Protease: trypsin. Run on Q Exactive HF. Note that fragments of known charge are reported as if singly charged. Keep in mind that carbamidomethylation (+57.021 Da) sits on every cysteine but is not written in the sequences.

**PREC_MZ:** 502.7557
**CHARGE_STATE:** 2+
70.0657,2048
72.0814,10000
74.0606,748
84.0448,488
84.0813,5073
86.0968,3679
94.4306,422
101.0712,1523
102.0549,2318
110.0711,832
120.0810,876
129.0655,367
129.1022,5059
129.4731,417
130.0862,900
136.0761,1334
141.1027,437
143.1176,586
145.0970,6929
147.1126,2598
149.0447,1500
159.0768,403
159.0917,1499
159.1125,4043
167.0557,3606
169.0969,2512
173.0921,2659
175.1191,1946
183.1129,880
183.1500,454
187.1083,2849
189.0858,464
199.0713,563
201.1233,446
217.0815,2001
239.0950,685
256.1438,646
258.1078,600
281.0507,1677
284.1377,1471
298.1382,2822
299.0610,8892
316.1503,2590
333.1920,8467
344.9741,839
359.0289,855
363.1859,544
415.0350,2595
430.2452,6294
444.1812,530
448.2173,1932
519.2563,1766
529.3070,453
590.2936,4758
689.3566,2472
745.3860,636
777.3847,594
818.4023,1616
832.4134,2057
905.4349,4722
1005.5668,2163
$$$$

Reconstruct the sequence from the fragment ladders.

Precursor m/z 502.7557, charge 2+, neutral mass 1003.497 Da.

y series, read from the C-terminus, starting from water plus a proton (19.018):
y1 147.1126: +128.0948 = K
y2 333.1920: +186.0794 = W
y3 448.2173: +115.0253 = D
y4 519.2563: +71.0390 = A
y5 590.2936: +71.0373 = A
y6 689.3566: +99.0630 = V
y7 818.4023: +129.0457 = E
y8 905.4349: +87.0326 = S
Step from the final y ion to the whole peptide (MH+): 99.07 = V

Reading from the N-terminal end, the b series starts at a proton (1.007):
b2 187.1083: +186.1010 = a gap (could be S + V, in either order)
b3 316.1503: +129.0420 = E

The matched peptide reads VSEVAADWK and has a calculated mass of 1003.497 Da.

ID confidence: 99%
Interpreted peaks: 72.0814 imm. V; 84.0448 imm. E-18; 84.0813 imm. K-17; 102.0549 imm. E; 129.1022 y1-18; 130.0862 y1-17; 147.1126 y1; 159.0917 imm. W; 159.1125 a2; 169.0969 b2-18; 187.1083 b2; 189.0858 int. SE-28; 199.0713 int. SE-18; 217.0815 int. SE; 258.1078 int. AAD; 298.1382 b3-18; 316.1503 b3; 333.1920 y2; 448.2173 y3; 519.2563 y4; 590.2936 y5; 689.3566 y6; 818.4023 y7; 905.4349 y8